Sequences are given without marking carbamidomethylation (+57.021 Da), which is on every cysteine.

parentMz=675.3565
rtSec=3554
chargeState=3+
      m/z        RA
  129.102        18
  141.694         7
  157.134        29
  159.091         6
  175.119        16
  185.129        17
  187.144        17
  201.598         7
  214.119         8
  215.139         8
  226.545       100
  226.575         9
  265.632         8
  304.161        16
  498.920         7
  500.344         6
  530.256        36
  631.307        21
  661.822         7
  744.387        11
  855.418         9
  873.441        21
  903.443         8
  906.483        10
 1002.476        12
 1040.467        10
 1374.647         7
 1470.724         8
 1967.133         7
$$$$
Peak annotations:
  175.119 y1
  304.161 y2
  530.256 y4
  265.632 y4^2
  631.307 y5
  744.387 y6
  873.441 y7
  1002.476 y8
  1470.724 y12
  185.129 b2
  855.418 y7-H2O
  157.134 a2
  187.144 LT-CO internal
  215.139 LT internal
Candidates, best first:
  LALQKPEELEELTPEER [firm, 99%]
Formula: C88H146N22O32 | Theoretical neutral mass: 2023.0474 Da | Precursor mass error: +0.2 ppm | Share of listed intensity explained: 51% | Bond coverage: 9 of 16 | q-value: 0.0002 | Neutral mass: 2023.048 Da | Residues the ladder does not order: L1-A2, L3-K5, P6-L9, P14-E15

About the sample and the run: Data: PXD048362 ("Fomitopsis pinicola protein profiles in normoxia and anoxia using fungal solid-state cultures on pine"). In terms of species, the sample is from Fomitopsis pinicola. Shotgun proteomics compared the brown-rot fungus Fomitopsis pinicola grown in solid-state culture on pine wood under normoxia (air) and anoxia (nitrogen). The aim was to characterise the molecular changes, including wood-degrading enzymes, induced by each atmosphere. Proteolysis was carried out with trypsin. Recorded on Orbitrap Exploris 480.